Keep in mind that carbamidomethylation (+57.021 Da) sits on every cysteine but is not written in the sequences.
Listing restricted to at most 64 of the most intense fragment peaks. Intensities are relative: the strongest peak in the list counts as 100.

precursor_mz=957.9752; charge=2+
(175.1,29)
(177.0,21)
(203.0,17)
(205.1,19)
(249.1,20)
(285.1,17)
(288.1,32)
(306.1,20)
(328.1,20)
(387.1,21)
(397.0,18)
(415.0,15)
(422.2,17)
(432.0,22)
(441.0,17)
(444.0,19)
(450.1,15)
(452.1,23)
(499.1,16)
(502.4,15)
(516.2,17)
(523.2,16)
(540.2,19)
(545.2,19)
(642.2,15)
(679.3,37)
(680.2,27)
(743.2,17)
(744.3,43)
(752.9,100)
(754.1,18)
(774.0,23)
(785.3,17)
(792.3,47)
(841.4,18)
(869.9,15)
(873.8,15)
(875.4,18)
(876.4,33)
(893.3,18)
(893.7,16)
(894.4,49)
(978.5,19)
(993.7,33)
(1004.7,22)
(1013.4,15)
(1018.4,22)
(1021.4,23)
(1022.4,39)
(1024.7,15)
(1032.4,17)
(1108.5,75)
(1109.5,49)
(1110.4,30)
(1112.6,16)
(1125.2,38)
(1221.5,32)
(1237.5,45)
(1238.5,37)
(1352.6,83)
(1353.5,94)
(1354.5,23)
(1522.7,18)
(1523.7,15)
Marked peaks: 175.1 [y1], 387.1 [y3], 516.2 [y4], 679.3 [y5], 792.3 [y6], 893.3 [y7], 1021.4 [y8], 1108.5 [y9], 1237.5 [y10], 1352.6 [y11], 1522.7 [y13], 205.1 [b2], 306.1 [b3], 450.1 [b5], 894.4 [b9], 1022.4 [b10], 499.1 [y4-NH3], 875.4 [y7-H2O], 288.1 [b3-H2O], 432.0 [b5-H2O], 545.2 [b6-H2O], 177.0 [a2], 422.2 [a5], 876.4 [b9-H2O or y7-NH3], 1109.5 [y9 isotope], 1238.5 [y10 isotope], 1523.7 [y13 isotope]
Candidate: GFTSGIDESQTLYELVR
Reliability: firm
Calculated monoisotopic mass: 1913.9371 Da
Intensity explained: 48%
Bonds covered: 14 of 16
From protein: coproporphyrin ferrochelatase (Tery_0602, Q118M8)

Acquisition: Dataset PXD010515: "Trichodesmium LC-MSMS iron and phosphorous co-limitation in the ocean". The sample was sourced from Trichodesmium erythraeum IMS101. Sample details: strain: IMS101. The digesting enzyme was trypsin. Mass spectrometer: Orbitrap Fusion. Fragment m/z values are accurate only to about 0.5.